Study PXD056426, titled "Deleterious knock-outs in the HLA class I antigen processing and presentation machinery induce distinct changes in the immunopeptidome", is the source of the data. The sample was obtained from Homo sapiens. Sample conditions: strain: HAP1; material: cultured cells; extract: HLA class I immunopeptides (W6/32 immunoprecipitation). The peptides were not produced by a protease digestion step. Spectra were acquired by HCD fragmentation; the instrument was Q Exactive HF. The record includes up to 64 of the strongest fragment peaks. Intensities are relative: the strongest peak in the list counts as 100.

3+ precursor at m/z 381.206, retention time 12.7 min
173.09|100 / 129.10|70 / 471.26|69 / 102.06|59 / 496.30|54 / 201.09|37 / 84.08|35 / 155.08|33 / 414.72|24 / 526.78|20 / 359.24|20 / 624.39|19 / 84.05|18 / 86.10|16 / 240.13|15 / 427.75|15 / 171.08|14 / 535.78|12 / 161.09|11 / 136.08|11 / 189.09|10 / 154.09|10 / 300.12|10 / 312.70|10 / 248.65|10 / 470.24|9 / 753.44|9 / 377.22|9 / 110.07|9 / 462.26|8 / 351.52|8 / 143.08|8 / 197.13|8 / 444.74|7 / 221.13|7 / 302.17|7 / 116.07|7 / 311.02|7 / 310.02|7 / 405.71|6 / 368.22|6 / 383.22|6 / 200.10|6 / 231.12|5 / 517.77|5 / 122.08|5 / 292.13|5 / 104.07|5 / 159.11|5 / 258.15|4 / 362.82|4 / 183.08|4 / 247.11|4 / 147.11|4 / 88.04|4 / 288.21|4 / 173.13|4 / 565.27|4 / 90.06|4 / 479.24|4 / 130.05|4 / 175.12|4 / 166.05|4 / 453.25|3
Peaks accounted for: 173.09 -> a2; 471.26 -> y8^2; 102.06 -> imm E; 496.30 -> y4; 201.09 -> b2; 84.08 -> imm K-17; 526.78 -> y9-18^2; 359.24 -> y3; 624.39 -> y5; 84.05 -> imm E-18; 86.10 -> imm L/I; 240.13 -> int. EK-18; 427.75 -> y7^2; 171.08 -> int. ST-18; 535.78 -> y9^2; 161.09 -> int. ST-28; 189.09 -> int. ST; 312.70 -> y5^2; 248.65 -> y4^2; 753.44 -> y6; 377.22 -> y6^2; 110.07 -> imm H; 462.26 -> y8-18^2; 368.22 -> y6-18^2; 258.15 -> int. EK; 183.08 -> b2-18; 288.21 -> y2
Likeliest peptide: AESTEKHARL
Confidence: very high
Intensity explained: 65%; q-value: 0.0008; Protein match: E3 ubiquitin-protein ligase HUWE1 (HUWE1, Q7Z6Z7); Residues: 2167-2176; Organism: Homo sapiens; Precursor neutral mass: 1140.596 Da